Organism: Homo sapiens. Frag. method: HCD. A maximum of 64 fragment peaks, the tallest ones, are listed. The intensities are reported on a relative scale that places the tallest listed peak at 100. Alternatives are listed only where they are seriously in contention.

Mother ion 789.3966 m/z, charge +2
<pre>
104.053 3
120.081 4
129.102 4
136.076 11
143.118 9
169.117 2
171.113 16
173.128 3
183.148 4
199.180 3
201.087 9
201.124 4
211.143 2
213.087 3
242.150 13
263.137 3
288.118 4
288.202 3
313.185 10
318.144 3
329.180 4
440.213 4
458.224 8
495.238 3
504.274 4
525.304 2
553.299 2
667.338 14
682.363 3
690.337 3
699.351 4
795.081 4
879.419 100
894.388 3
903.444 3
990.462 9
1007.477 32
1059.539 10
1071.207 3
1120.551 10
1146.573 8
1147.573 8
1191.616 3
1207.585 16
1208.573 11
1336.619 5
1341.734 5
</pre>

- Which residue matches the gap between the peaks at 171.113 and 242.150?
  The observed gap, 71.037, agrees with the residue mass of alanine (A), 71.037.

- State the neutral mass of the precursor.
  Applying (m/z − 1.00728) × 2 yields 1576.779 Da.

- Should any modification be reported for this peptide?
  Nope.

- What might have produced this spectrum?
  GLAESLQPDYSERL
P(correct): 0.99

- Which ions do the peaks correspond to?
  imm(Y) 136.076 | a2 143.118 | b2 171.113 | int(SL-CO) 173.128 | int(AE) 201.087 | int(SL) 201.124 | int(PD) 213.087 | b3 242.150 | int(AES) 288.118 | y2 288.202 | int(SLQ) 329.180 | y7++ 440.213 | b5 458.224 | y8-H2O++ 495.238 | y4 504.274 | b6-H2O 553.299 | y5 667.338 | y7 879.419 | y8 1007.477 | y9 1120.551 | y10 1207.585

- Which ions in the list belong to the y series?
  y2, y4, y5, y7, y8, y9 and y10.